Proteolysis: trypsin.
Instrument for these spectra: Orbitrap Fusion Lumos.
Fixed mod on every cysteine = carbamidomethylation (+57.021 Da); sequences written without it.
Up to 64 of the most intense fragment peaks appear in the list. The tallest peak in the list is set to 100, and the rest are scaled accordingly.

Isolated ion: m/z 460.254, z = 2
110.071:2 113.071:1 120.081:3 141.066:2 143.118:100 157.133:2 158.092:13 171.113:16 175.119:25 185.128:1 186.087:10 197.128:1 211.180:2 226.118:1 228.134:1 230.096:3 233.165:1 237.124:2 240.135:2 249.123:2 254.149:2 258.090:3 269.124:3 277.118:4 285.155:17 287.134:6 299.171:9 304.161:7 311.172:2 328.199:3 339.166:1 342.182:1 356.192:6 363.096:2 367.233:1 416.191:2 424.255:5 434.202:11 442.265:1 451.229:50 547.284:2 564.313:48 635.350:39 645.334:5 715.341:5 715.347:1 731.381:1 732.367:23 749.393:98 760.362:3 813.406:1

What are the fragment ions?
175.119 (y1); 304.161 (y2); 451.229 (y3); 564.313 (y4); 635.350 (y5); 749.393 (y6); 171.113 (b2); 285.155 (b3); 356.192 (b4); 158.092 (y1-NH3); 287.134 (y2-NH3); 434.202 (y3-NH3); 547.284 (y4-NH3); 731.381 (y6-H2O); 732.367 (y6-NH3); 339.166 (b4-NH3); 143.118 (a2); 328.199 (a4); 157.133 (AI-CO internal); 185.128 (AI internal); 186.087 (NA internal); 228.134 (IN internal); 249.123 (FE-CO internal); 277.118 (FE internal); 299.171 (INA internal); 120.081 (imm(F))

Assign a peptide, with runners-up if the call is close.
1. GINAIFER: 0.99

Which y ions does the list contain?
y1, y2, y3, y4, y5 and y6.

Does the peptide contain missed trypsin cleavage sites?
It has none.

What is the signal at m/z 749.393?
The peak at m/z 749.393 is assigned to y6, which represents the last 6 residues (NAIFER), charge 1+.